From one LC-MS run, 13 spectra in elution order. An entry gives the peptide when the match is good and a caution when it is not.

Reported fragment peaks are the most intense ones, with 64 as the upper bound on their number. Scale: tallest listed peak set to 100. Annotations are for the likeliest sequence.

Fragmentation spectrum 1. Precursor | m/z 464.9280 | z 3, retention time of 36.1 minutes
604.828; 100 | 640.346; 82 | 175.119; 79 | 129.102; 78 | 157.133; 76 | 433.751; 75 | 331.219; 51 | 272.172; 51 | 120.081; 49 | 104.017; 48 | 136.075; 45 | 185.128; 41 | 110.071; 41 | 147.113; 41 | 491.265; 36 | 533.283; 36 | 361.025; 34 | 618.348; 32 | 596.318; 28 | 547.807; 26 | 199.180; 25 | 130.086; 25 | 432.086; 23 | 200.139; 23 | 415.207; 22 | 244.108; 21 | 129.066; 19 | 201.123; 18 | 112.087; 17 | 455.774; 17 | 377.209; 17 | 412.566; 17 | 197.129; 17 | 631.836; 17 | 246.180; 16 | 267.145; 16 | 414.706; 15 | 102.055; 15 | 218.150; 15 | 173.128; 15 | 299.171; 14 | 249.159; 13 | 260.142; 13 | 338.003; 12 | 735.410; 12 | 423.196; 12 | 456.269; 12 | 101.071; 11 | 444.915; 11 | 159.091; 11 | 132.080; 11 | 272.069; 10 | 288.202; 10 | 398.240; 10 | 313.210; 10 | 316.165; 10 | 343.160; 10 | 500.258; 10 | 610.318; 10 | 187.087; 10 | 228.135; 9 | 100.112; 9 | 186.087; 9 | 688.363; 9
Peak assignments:
ion	m/z
y10 2+	604.828
y11 2+	640.346
y1	175.119
a2	157.133
y7 2+	433.751
y2	331.219
b2	185.128
imm H	110.071
y8 2+	491.265
y10-NH3 2+	596.318
y9 2+	547.807
internal NI-CO	200.139
imm R-NH3	112.087
y6 2+	377.209
y11-NH3 2+	631.836
b3	299.171
internal HVAD	423.196
y2-H2O	313.210
internal NID	343.160
y4-NH3	500.258
internal NI	228.135
internal AN	186.087
Candidates, best first:
#1 LANIDIHVADRR, 99%

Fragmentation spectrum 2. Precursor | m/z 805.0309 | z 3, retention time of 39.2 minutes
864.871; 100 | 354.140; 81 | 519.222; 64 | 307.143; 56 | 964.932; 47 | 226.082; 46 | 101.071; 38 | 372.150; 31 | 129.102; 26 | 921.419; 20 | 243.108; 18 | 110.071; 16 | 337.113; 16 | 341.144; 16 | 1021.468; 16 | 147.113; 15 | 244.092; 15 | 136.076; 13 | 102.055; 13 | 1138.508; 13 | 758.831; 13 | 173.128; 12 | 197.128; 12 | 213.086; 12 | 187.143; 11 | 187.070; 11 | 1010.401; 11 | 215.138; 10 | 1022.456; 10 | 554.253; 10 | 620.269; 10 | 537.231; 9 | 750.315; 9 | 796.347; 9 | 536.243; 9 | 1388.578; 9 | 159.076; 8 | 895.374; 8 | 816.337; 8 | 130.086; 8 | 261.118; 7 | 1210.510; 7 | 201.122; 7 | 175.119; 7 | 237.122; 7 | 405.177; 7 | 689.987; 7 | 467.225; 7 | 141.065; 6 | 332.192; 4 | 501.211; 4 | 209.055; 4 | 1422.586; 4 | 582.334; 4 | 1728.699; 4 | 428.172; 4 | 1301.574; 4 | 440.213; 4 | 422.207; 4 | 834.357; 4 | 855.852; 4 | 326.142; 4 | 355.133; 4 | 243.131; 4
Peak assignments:
ion	m/z
y15 2+	864.871
b3-H2O	354.140
y4	519.222
y2	307.143
y17 2+	964.932
b2-H2O	226.082
imm Q	101.071
b3	372.150
y1-H2O	129.102
y16 2+	921.419
internal NQ	243.108
internal PDQ	341.144
y18 2+	1021.468
y1	147.113
b2	244.092
imm Y	136.076
a1	102.055
y10	1138.508
y13 2+	758.831
internal LS-CO	173.128
internal PD	213.086
y9	1010.401
b5-H2O	554.253
y5	620.269
y13-NH3 2+	750.315
y12	1388.578
y8	895.374
y14 2+	816.337
y1-NH3	130.086
internal LS	201.122
b4-H2O	467.225
y4-H2O	501.211
y11	1301.574
y15-H2O 2+	855.852
Candidates, best first:
#1 ENQLSLPDQSYKDTSSTPDC(+57.02)K, 99%

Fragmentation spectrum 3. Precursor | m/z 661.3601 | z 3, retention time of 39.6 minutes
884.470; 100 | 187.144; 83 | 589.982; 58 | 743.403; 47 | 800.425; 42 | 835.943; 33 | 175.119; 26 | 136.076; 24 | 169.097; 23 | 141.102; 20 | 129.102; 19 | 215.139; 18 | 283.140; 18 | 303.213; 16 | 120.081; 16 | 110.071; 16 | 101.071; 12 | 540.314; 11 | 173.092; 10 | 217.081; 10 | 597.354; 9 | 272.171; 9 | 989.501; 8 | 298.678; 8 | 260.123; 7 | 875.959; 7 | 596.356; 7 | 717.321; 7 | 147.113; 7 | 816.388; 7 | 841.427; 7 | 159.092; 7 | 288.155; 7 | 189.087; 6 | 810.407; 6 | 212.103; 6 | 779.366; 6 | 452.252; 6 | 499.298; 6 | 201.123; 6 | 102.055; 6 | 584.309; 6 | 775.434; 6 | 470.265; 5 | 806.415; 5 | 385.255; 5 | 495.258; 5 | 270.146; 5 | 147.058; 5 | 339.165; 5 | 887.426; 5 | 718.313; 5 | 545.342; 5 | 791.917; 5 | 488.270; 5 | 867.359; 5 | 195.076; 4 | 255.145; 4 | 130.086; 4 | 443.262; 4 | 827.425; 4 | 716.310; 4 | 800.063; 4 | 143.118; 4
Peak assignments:
ion	m/z
y15 2+	884.470
a2	187.144
y15 3+	589.982
y12 2+	743.403
y13 2+	800.425
y14 2+	835.943
y1	175.119
internal PA	169.097
internal PA-CO	141.102
b2	215.139
internal PAN	283.140
y2	303.213
imm Q	101.071
y15-NH3 2+	875.959
internal NP	212.103
imm E	102.055
y6	775.434
y4	545.342
y13-NH3 2+	791.917
y14-NH3 2+	827.425
Candidates, best first:
#1 TLPANPSREQLTELEKR, 99%

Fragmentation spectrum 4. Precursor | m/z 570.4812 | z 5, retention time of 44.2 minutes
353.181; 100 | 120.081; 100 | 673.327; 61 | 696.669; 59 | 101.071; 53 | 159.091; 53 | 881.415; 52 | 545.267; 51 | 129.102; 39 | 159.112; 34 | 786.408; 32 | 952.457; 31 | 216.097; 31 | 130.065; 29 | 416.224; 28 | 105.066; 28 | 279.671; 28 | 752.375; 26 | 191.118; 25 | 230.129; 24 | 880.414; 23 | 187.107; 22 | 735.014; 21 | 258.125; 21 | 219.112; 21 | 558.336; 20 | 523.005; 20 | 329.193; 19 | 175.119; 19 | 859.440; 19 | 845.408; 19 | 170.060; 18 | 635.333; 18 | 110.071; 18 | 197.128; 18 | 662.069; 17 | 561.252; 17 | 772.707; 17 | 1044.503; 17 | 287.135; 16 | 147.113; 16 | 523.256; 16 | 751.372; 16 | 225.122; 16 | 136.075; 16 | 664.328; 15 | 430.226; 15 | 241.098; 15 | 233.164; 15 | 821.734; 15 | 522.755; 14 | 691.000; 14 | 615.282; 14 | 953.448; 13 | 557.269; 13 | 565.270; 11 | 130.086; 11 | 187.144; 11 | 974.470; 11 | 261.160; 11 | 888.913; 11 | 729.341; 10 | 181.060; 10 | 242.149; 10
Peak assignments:
ion	m/z
imm F	120.081
y18 3+	696.669
imm Q	101.071
imm W	159.091
y1-H2O	129.102
a2	159.112
y16 2+	952.457
y5 2+	279.671
b2	187.107
y19 3+	735.014
y5	558.336
y7	859.440
b15 2+	845.408
y20 3+	772.707
y18 2+	1044.503
internal SQA	287.135
y1	147.113
y9 2+	523.256
y6 3+	225.122
y17 3+	664.328
y7 2+	430.226
y21 3+	821.734
y1-NH3	130.086
y8	974.470
Candidates, best first:
#1 VSQAFLDPSKEEKETNADWDGRPTK, 99%

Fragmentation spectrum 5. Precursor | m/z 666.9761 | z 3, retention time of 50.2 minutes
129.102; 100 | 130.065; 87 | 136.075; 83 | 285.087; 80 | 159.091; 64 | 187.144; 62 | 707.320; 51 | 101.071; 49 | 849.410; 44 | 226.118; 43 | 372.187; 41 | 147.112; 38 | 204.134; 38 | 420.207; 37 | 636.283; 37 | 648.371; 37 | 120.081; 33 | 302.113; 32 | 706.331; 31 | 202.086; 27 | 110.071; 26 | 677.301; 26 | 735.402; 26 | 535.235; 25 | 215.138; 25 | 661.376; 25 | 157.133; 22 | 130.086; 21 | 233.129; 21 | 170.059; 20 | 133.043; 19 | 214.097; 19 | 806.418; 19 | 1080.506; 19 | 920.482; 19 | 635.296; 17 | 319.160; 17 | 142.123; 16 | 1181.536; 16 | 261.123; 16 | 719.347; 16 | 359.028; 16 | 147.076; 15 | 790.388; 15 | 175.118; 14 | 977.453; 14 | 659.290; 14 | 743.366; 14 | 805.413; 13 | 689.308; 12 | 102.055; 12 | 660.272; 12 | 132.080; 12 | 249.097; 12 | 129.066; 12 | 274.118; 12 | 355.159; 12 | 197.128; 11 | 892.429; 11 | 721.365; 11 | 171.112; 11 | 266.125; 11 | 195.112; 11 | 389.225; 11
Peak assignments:
ion	m/z
y1-H2O	129.102
imm Y	136.075
imm W	159.091
y7	707.320
imm Q	101.071
y16 2+	849.410
y1	147.112
y2	204.134
y4	420.207
y6	636.283
imm F	120.081
b2	302.113
y5	535.235
y1-NH3	130.086
y3	319.160
y12	1181.536
y14 2+	719.347
y10	977.453
y7-H2O	689.308
a2	274.118
internal PYKQGF	721.365
Candidates, best first:
#1 WDPYKQGFGNVATN(+0.98)TDGK, 98%

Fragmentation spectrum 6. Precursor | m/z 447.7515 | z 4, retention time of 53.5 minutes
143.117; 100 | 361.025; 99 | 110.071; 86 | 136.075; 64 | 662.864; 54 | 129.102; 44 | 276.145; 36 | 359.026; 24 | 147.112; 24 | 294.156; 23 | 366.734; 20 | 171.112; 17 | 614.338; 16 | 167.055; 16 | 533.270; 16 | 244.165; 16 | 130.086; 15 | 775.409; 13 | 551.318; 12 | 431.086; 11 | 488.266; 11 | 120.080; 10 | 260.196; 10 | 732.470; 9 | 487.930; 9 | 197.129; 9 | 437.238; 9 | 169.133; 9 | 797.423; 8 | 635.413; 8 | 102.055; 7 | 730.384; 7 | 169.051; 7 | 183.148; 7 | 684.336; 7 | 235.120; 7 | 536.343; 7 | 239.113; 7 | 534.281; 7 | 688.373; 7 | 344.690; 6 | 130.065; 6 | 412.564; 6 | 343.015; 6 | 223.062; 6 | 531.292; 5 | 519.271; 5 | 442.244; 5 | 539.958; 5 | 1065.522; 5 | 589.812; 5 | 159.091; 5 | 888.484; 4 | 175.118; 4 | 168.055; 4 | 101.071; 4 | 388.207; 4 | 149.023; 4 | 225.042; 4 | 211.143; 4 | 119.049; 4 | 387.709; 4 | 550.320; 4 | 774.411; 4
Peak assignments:
ion	m/z
a2	143.117
imm H	110.071
imm Y	136.075
y11 2+	662.864
y1-H2O	129.102
y1	147.112
internal GVH	294.156
b2	171.112
y10 2+	614.338
y1-NH3	130.086
y6	775.409
y4	551.318
y12 3+ iso1	488.266
y2	260.196
y12 3+	487.930
internal PPLE	437.238
imm E	102.055
internal PL-CO	183.148
internal HP	235.120
y5	688.373
y5 2+	344.690
y11 3+	442.244
y14 3+	539.958
y7	888.484
imm Q	101.071
y6 2+	388.207
internal PL	211.143
internal PPLEL	550.320
Candidates, best first:
#1 AVGVHPPLELSHYQIK, 99%

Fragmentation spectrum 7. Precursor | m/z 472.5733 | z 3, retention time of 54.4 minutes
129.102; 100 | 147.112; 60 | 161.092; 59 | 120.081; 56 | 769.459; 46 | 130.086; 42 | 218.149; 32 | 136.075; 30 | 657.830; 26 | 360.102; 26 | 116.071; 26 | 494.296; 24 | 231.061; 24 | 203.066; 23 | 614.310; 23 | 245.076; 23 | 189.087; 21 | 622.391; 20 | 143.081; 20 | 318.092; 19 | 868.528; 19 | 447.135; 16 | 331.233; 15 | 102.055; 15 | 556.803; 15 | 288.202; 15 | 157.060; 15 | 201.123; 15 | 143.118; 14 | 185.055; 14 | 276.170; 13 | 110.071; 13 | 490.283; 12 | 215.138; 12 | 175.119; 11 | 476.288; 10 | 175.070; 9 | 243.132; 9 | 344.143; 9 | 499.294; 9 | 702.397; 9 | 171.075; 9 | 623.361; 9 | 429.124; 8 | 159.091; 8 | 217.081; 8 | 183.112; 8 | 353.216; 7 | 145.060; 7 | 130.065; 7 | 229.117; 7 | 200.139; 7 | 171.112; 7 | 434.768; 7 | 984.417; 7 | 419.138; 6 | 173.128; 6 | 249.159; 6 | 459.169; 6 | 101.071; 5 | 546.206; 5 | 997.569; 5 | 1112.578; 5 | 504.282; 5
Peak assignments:
ion	m/z
y1-H2O	129.102
y1	147.112
a2	161.092
imm F	120.081
y6	769.459
y1-NH3	130.086
y2	218.149
imm Y	136.075
y11 2+	657.830
internal DDE	360.102
y4	494.296
internal DD	231.061
internal SD	203.066
y10 2+	614.310
internal DE	245.076
b2	189.087
y5	622.391
internal SDD	318.092
y7	868.528
internal SDDE	447.135
y3	331.233
imm E	102.055
y9 2+	556.803
y2-NH3	201.123
internal SD-H2O	185.055
internal FK	276.170
y8-H2O 2+	490.283
y4-H2O	476.288
internal SD-CO	175.070
internal DEV	344.143
y8 2+	499.294
b2-H2O	171.075
internal DE-CO	217.081
internal EV	229.117
y2-H2O	200.139
y7 2+	434.768
b4	419.138
internal DDEV	459.169
y8	997.569
internal EVFK	504.282
Candidates, best first:
#1 TSDDEVFKYLAK, 99%

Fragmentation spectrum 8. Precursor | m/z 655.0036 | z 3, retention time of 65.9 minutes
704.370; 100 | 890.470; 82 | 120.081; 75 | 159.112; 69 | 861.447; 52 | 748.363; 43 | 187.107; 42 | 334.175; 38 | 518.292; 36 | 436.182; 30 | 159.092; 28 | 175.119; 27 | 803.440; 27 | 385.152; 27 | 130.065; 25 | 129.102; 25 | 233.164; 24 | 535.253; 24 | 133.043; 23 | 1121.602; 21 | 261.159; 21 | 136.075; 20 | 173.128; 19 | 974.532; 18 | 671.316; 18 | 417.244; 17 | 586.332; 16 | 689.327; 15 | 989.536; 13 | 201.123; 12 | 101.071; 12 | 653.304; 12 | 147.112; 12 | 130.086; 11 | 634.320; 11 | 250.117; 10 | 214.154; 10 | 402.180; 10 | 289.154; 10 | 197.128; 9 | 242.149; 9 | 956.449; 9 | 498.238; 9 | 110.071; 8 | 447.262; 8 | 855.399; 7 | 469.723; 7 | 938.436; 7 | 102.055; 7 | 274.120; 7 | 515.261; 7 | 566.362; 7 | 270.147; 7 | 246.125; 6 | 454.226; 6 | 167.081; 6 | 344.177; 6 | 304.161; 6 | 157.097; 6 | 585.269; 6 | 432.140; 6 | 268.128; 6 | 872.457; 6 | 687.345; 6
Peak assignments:
ion	m/z
y5	704.370
y7	890.470
y4	518.292
imm W	159.092
y1	175.119
y6	803.440
b3-NH3	385.152
imm C(cam)	133.043
internal LS-CO	173.128
b6-H2O	671.316
y3	417.244
b6	689.327
y8	989.536
internal LS	201.123
a1	101.071
a2	214.154
b3	402.180
b2	242.149
b9-H2O	956.449
b4-NH3	498.238
b8-H2O	855.399
imm E	102.055
internal LC(+57.02)	274.120
b4	515.261
internal LC(+57.02)-CO	246.125
y5-NH3 2+	344.177
y2	304.161
b5-NH3	585.269
y7-H2O	872.457
y5-NH3	687.345
Candidates, best first:
#1 QLC(+57.02)LSSPSTVSVWTIER, 99%
Likely co-fragmented peptide: SVFLLNVVC(+57.02)EK [z=2] - y1 147.112, b2 187.107, b3 334.175, y3 436.182, b4 447.262, y4 535.253, y5 634.320, y6 748.363, y7 861.447, y8 974.532, y9 1121.602

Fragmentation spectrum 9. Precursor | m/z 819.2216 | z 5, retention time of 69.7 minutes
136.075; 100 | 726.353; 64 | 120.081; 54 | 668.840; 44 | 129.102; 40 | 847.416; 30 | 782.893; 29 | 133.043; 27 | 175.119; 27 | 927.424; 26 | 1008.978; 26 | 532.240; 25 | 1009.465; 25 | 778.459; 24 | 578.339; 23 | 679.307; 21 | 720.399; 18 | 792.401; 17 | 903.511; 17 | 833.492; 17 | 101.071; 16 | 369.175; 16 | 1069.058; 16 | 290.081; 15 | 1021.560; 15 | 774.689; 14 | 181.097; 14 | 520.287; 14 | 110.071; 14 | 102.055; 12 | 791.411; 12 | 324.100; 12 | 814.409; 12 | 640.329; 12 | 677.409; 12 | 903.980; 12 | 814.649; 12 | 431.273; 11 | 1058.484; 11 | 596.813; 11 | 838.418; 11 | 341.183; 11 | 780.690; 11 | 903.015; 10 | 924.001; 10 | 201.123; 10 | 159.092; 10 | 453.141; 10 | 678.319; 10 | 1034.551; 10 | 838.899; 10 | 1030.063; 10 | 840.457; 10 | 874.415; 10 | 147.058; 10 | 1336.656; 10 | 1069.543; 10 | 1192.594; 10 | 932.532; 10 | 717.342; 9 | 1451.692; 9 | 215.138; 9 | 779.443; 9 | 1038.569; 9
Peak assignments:
ion	m/z
imm Y	136.075
y13 2+	726.353
imm F	120.081
y12 2+	668.840
y15 2+	847.416
y14 2+	782.893
imm C(cam)	133.043
y1	175.119
y16 2+	927.424
y17 2+	1008.978
b5-NH3	532.240
y6	778.459
y4	578.339
b6-NH3	679.307
b7-NH3	792.401
a1	101.071
b4-NH3	369.175
internal C(+57.02)E	290.081
y8	1021.560
imm E	102.055
b7-H2O	791.411
internal YC(+57.02)	324.100
y11 2+	640.329
y5	677.409
y3	431.273
y18 2+	1058.484
y10 2+	596.813
y15-H2O 2+	838.418
b16-NH3 2+	924.001
internal TV	201.123
imm W	159.092
internal YC(+57.02)E	453.141
b6-H2O	678.319
b9	1034.551
y15-NH3 2+	838.899
b18-NH3 2+	1030.063
y12	1336.656
y13-H2O 2+	717.342
y13	1451.692
b18 2+	1038.569
Candidates, best first:
#1 QSGLYFIKPLKANQQFLVYC(+57.02)EIDGSGNGWTVFQKR, 90%

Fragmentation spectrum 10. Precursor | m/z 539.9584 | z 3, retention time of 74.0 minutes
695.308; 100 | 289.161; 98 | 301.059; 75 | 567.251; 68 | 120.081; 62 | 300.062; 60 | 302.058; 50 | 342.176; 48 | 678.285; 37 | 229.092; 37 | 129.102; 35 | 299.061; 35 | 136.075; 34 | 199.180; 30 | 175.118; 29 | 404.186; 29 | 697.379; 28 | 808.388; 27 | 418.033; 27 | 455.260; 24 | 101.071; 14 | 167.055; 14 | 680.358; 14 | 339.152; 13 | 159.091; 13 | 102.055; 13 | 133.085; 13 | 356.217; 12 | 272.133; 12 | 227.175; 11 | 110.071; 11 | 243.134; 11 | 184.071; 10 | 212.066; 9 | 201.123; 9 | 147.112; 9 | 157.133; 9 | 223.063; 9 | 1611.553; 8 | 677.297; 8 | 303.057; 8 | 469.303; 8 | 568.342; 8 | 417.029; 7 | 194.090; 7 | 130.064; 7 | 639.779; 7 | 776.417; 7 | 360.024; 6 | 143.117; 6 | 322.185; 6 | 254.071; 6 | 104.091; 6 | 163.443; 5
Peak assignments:
ion	m/z
y5	695.308
y2	289.161
y4	567.251
b3	342.176
y5-NH3	678.285
b2	229.092
imm Y	136.075
internal IL-CO	199.180
y1	175.118
y3	404.186
b6	697.379
y6	808.388
b4	455.260
imm Q	101.071
b6-NH3	680.358
y5-H2O 2+	339.152
imm E	102.055
internal LLE	356.217
y2-NH3	272.133
internal IL	227.175
internal LE	243.134
b2-NH3	212.066
y5-H2O	677.297
internal ILLE	469.303
b5	568.342
Candidates, best first:
#1 NNILLELIQYDNR, 99%

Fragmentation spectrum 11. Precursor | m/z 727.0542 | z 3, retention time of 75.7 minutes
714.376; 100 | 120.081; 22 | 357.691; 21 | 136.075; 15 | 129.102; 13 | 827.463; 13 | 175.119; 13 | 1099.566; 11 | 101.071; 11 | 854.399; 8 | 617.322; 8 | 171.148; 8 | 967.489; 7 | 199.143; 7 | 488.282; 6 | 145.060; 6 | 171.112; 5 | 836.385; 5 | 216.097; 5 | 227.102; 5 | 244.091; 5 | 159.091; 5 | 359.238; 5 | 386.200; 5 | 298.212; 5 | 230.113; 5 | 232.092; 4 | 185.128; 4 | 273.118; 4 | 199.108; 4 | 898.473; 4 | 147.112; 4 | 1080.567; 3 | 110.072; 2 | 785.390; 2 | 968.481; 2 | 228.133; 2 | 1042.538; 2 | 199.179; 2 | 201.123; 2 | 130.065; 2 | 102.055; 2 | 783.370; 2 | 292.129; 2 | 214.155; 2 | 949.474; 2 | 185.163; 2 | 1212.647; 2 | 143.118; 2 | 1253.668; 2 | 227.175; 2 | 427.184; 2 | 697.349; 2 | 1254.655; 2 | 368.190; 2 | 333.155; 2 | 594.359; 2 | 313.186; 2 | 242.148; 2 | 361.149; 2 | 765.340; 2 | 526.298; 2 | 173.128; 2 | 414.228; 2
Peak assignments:
ion	m/z
y6	714.376
imm F	120.081
y6 2+	357.691
imm Y	136.075
y7	827.463
y1	175.119
y10	1099.566
imm Q	101.071
b8	854.399
y5	617.322
b9	967.489
y4	488.282
b2	145.060
internal LG	171.112
b8-H2O	836.385
internal SQ	216.097
internal PE	227.102
y3	359.238
internal LGSQ	386.200
internal LAL	298.212
b3	232.092
internal LA	185.128
internal GSQ	273.118
internal PE-CO	199.108
b10	1080.567
y9	1042.538
internal LL-CO	199.179
imm E	102.055
b7	783.370
internal YQ	292.129
internal QL-CO	214.155
b9-H2O	949.474
y11	1212.647
internal LG-CO	143.118
internal LL	227.175
internal PEEA	427.184
y6-NH3	697.349
internal QLA	313.186
internal QL	242.148
b4-H2O	361.149
y7 2+	414.228
Candidates, best first:
#1 SGSFYQLALLGSQIPEEALR, 99%

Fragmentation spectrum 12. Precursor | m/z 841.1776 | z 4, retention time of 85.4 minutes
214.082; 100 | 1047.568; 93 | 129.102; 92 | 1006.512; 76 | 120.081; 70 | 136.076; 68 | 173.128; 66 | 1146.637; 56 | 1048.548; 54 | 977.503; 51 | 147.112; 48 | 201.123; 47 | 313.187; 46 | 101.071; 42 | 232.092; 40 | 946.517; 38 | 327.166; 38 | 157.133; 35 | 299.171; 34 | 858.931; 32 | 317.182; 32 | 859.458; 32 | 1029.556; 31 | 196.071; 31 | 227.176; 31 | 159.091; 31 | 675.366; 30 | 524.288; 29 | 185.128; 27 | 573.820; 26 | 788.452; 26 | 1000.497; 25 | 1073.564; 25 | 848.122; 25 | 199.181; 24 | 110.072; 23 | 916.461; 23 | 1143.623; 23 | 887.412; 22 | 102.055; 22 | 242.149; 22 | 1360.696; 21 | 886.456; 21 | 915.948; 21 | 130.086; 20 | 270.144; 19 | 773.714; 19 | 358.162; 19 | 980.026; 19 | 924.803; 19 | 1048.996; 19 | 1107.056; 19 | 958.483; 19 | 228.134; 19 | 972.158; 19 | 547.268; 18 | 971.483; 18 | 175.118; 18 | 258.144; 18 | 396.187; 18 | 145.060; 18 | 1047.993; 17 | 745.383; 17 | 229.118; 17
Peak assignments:
ion	m/z
b3-H2O	214.082
y10	1047.568
y1-H2O	129.102
y29 3+	1006.512
internal SL-CO	173.128
y11	1146.637
y28 3+	977.503
y1	147.112
internal SL	201.123
imm Q	101.071
b3	232.092
y9	946.517
b4-H2O	327.166
internal AI-CO	157.133
y19 2+	1029.556
internal IL	227.176
y6	675.366
y10 2+	524.288
internal AI	185.128
y11 2+	573.820
y7	788.452
y24 3+	848.122
internal IL-CO	199.181
y21 2+	1143.623
imm E	102.055
y25 3+	886.456
y1-NH3	130.086
internal LED	358.162
y18 2+	980.026
y26 3+	924.803
y27 3+	958.483
y5	547.268
y2-H2O	258.144
b2	145.060
y14 2+	745.383
internal EV	229.118
Candidates, best first:
#1 GSSLSGTDDGAQEVVKDILEDVVTSAIKEAAEK, 99%

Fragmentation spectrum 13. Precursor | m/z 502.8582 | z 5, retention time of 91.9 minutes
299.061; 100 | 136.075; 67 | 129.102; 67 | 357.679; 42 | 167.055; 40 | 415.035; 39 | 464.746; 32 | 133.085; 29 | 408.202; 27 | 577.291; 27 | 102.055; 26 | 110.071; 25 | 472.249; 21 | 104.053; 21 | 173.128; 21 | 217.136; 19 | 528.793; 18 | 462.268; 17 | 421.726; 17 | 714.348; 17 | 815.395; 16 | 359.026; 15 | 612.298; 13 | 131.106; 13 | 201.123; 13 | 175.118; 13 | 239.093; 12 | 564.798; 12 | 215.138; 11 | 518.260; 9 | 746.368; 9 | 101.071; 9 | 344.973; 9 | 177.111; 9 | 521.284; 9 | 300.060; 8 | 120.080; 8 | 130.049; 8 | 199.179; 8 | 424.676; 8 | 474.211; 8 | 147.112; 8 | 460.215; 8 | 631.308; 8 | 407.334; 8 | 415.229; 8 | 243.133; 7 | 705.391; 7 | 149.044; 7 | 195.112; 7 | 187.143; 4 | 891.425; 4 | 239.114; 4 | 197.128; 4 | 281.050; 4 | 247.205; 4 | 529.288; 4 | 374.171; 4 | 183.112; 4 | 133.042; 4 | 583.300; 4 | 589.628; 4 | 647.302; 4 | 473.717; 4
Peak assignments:
ion	m/z
imm Y	136.075
y6 2+	357.679
y8 2+	464.746
y7 2+	408.202
y5	577.291
imm E	102.055
imm H	110.071
imm M	104.053
y4	462.268
y6	714.348
y7	815.395
y1	175.118
y10 2+	564.798
internal EIM(+15.99)K	518.260
y13 2+	746.368
y9 2+	521.284
b5	631.308
b7	891.425
internal MLE	374.171
y15 3+	589.628
Candidates, best first:
#1 KMLEEIM(+15.99)KYEASILTHDSSIR, 65%
#2 KM(+15.99)LEEIMKYEASILTHDSSIR, 30%

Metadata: The analysed material came from Homo sapiens. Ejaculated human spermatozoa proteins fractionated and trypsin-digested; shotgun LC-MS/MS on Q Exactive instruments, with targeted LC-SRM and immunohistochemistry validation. Sample details: material: ejaculated spermatozoa. Enzyme used for proteolysis: trypsin. Precursor fragmentation: HCD.